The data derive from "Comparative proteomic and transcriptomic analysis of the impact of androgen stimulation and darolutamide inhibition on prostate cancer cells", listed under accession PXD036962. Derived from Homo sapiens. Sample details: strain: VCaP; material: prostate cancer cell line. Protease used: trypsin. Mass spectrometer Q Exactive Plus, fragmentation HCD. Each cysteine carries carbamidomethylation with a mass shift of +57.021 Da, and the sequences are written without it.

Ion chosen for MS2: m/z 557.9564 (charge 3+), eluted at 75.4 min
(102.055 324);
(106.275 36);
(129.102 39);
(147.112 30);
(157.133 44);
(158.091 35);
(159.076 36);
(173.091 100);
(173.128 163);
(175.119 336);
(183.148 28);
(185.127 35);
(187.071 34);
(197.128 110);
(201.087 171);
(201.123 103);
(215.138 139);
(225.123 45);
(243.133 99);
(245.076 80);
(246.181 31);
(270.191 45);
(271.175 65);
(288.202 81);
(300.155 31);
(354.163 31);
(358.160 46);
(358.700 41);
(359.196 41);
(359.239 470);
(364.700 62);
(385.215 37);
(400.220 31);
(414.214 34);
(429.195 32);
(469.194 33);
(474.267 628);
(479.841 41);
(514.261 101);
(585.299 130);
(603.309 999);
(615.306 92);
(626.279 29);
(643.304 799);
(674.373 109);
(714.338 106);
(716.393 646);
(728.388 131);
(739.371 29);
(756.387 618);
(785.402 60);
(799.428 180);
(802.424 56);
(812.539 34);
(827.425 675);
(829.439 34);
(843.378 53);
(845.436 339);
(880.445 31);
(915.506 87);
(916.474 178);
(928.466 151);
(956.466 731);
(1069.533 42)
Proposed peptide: LRDEELAELEDALR, probability 0.99
Mods: none; Molecular formula: C70H118N20O27; Theoretical neutral mass: 1670.8475 Da; Precursor mass error: -0.1 ppm; Explained intensity: 86%; Bond coverage: 12 of 13; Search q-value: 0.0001; Organism: Homo sapiens; Precursor neutral mass: 1670.847 Da
Peak assignments: 102.055 Imm-E, 157.133 LA-CO internal, 158.091 y1-NH3, 159.076 DA-CO internal, 173.091 AE-CO internal, 175.119 y1, 185.127 LA internal, 187.071 DA internal, 201.087 AE internal, 215.138 EL-CO internal, 225.123 EL-H2O internal, 243.133 EL internal, 245.076 DE internal, 270.191 b2, 271.175 y2-NH3, 288.202 y2, 300.155 DAL internal, 358.160 LED internal, 358.700 y6²⁺, 359.239 y3, 385.215 b3, 414.214 b7²⁺, 429.195 LEDA internal, 474.267 y4, 514.261 b4, 585.299 y5-H2O, 603.309 y5, 615.306 a5, 626.279 b5-NH3, 643.304 b5, 716.393 y6, 728.388 a6, 756.387 b6, 799.428 a7, 827.425 b7, 845.436 y7, 916.474 y8, 928.466 a8, 956.466 b8